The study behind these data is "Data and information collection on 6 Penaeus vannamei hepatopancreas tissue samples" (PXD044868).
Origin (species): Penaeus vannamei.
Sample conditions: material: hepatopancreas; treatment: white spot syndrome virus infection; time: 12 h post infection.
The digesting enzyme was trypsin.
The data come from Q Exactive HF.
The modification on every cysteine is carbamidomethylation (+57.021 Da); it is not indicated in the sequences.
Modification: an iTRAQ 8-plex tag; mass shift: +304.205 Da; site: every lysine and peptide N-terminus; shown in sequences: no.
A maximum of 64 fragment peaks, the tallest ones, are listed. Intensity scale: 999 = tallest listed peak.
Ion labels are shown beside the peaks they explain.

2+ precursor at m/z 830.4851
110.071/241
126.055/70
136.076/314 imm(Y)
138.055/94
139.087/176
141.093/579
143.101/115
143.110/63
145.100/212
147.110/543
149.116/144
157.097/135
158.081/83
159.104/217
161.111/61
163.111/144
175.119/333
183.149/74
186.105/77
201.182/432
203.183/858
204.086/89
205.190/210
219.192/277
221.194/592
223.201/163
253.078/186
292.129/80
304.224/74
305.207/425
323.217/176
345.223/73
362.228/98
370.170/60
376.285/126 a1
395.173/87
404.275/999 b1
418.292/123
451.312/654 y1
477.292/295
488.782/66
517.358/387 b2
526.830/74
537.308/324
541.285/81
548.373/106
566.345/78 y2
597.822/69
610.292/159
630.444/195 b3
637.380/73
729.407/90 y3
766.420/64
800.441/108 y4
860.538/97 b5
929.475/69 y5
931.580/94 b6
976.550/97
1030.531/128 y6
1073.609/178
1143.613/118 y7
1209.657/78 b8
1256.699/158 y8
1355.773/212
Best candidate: VILTEAYDK, probability 99%
Error: -8.9 ppm